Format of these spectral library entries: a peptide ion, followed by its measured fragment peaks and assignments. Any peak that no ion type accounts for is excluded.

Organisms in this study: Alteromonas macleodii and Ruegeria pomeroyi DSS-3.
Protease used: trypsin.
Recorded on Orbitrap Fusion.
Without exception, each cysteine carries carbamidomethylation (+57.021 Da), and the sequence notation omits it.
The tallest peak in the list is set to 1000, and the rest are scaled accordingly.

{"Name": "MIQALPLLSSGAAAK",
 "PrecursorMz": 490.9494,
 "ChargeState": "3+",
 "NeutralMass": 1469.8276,
 "peaks": [[183.149, 271, "internal-LP-CO"], [185.128, 74, "internal-AL"], [200.103, 269, "internal-QA"], [200.138, 61, "y2-H2O"], [201.123, 114, "y2-NH3"], [211.144, 228, "internal-LP"], [216.097, 96, "internal-SGA"], [217.137, 527, "a2"], [218.151, 219, "y2"], [242.149, 110, "internal-IQ"], [245.131, 129, "b2"], [271.141, 59, "internal-GAAA"], [289.185, 200, "y3"], [296.160, 86, "y7++"], [303.128, 109, "internal-SSGA"], [313.186, 387, "internal-IQA"], [360.225, 65, "y4"], [373.190, 338, "b3"], [417.246, 319, "y5"], [426.271, 59, "internal-IQAL"], [444.227, 734, "b4"], [504.276, 372, "y6"], [529.318, 99, "a5"], [557.311, 366, "b5"], [573.291, 59, "y7-H2O"], [591.309, 1000, "y7"], [654.365, 197, "b6"], [704.391, 436, "y8"], [817.475, 84, "y9"], [914.530, 144, "y10"]]}
How sure: high

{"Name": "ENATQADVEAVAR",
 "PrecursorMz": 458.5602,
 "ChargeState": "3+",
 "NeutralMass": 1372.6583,
 "peaks": [[158.092, 211, "y1-NH3"], [175.119, 821, "y1"], [226.082, 136, "b2-H2O"], [229.128, 154, "y2-NH3"], [242.150, 93, "internal-AVA"], [244.093, 100, "b2"], [246.155, 271, "y2"], [297.119, 140, "b3-H2O"], [315.129, 139, "b3"], [345.224, 303, "y3"], [398.166, 165, "b4-H2O"], [416.173, 96, "b4"], [416.261, 1000, "y4"], [527.293, 168, "y5-H2O"], [545.304, 754, "y5"], [644.372, 199, "y6"], [759.394, 100, "y7"]]}
How sure: high

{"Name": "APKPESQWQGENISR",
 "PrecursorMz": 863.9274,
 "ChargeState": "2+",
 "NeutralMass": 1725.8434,
 "peaks": [[169.097, 257, "b2"], [175.119, 57, "y1"], [199.107, 40, "internal-PE-CO"], [226.155, 564, "internal-PK"], [227.102, 53, "internal-PE"], [245.124, 11, "y2-NH3"], [262.151, 67, "y2"], [279.181, 91, "b3-H2O"], [297.191, 258, "b3"], [314.134, 31, "internal-PES"], [315.142, 11, "internal-QW"], [337.186, 18, "internal-KPE-H2O"], [355.196, 15, "internal-KPE"], [375.234, 23, "y3"], [394.245, 13, "b4"], [442.190, 28, "internal-PESQ"], [472.250, 14, "y4-NH3"], [489.278, 79, "y4"], [523.287, 31, "b5"], [618.320, 16, "y5"], [628.268, 15, "internal-PESQW"], [675.340, 124, "y6"], [706.832, 16, "y12-H2O++"], [707.326, 26, "y12-NH3++"], [715.835, 132, "y12++"], [716.337, 133, "y12++ isotope"], [738.378, 30, "b7"], [770.876, 24, "y13-H2O++"], [771.374, 54, "y13-NH3++"], [779.883, 186, "y13++"], [780.384, 215, "y13++ isotope"], [785.381, 14, "y7-H2O"], [786.376, 24, "y7-NH3"], [803.399, 97, "y7"], [828.409, 62, "y14++"], [854.926, 16, "parent-H2O++"], [855.419, 40, "parent-NH3++"], [924.456, 16, "b8"], [989.478, 146, "y8"], [1052.511, 18, "b9"], [1100.514, 14, "y9-NH3"], [1117.536, 64, "y9"], [1186.559, 10, "y10-H2O"], [1187.552, 17, "y10-NH3"], [1204.568, 173, "y10"], [1315.606, 11, "y11-H2O"], [1316.605, 13, "y11-H2O isotope"], [1333.609, 71, "y11"], [1412.651, 36, "y12-H2O"], [1413.645, 64, "y12-NH3"], [1430.664, 1000, "y12"], [1558.759, 103, "y13"]]}
How sure: high

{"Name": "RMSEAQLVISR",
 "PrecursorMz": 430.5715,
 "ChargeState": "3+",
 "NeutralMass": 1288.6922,
 "peaks": [[158.092, 184, "y1-NH3"], [175.119, 1000, "y1"], [245.124, 159, "y2-NH3"], [262.151, 204, "y2"], [375.234, 572, "y3"], [474.303, 593, "y4"], [476.229, 110, "a4"], [504.223, 494, "b4"], [547.263, 109, "a5"], [575.260, 344, "b5"], [587.387, 366, "y5"], [675.319, 137, "a6"], [698.418, 76, "y6-NH3"], [703.317, 384, "b6"], [788.406, 117, "a7"], [816.400, 87, "b7"]]}
How sure: high

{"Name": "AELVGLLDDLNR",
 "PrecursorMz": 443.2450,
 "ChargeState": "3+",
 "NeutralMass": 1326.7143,
 "peaks": [[158.092, 57, "y1-NH3"], [171.113, 72, "internal-GL"], [173.092, 189, "a2"], [175.119, 260, "y1"], [185.165, 136, "internal-LV-CO"], [201.087, 320, "b2"], [201.123, 138, "internal-LD-CO"], [203.066, 43, "internal-DD-CO"], [213.159, 74, "internal-LV"], [215.139, 36, "internal-EL-CO"], [228.134, 50, "internal-LN"], [229.118, 91, "internal-LD"], [231.061, 57, "internal-DD"], [243.133, 52, "internal-EL"], [270.181, 139, "internal-LVG"], [272.135, 177, "y2-NH3"], [284.198, 34, "internal-GLL"], [289.161, 249, "y2"], [314.170, 233, "b3"], [344.144, 76, "internal-LDD"], [399.225, 38, "internal-ELVG"], [402.245, 623, "y3"], [413.238, 28, "b4"], [452.251, 30, "b5-H2O"], [470.260, 149, "b5"], [500.243, 38, "y4-NH3"], [517.272, 562, "y4"], [555.350, 65, "a6"], [583.345, 64, "b6"], [614.287, 92, "y5-H2O"], [615.276, 64, "y5-NH3"], [632.299, 1000, "y5"], [727.373, 25, "y6-H2O"], [745.382, 176, "y6"], [915.488, 127, "y8"]]}
How sure: high

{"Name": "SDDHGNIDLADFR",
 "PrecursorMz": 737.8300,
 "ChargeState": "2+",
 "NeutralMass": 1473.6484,
 "peaks": [[158.092, 31, "y1-NH3"], [175.119, 99, "y1"], [195.087, 37, "internal-HG"], [203.066, 22, "b2"], [225.098, 56, "internal-DH-CO"], [253.093, 88, "internal-DH"], [305.160, 61, "y2-NH3"], [309.130, 19, "internal-HGN"], [310.112, 21, "internal-DHG"], [322.187, 1000, "y2"], [420.185, 16, "y3-NH3"], [424.157, 19, "internal-DHGN"], [427.157, 184, "a4"], [437.141, 18, "b4-H2O"], [437.213, 31, "y3"], [455.151, 116, "b4"], [484.176, 25, "a5"], [494.163, 22, "b5-H2O"], [508.250, 37, "y4"], [512.173, 91, "b5"], [579.287, 110, "y10++"], [598.219, 19, "a6"], [608.201, 17, "b6-H2O"], [609.191, 25, "b6-NH3"], [621.334, 183, "y5"], [626.215, 107, "b6"], [636.802, 53, "y11++"], [722.272, 13, "b7-NH3"], [728.825, 49, "parent-H2O++"], [729.321, 64, "parent-NH3++"], [837.302, 12, "b8-NH3"], [849.445, 80, "y7"], [854.325, 87, "b8"], [946.459, 14, "y8-NH3"], [963.487, 110, "y8"], [967.409, 31, "b9"], [1003.479, 18, "y9-NH3"], [1020.509, 385, "y9"], [1038.447, 21, "b10"], [1135.462, 19, "b11-H2O"], [1136.454, 26, "b11-NH3"], [1153.474, 104, "b11"], [1157.565, 20, "y10"]]}
How sure: high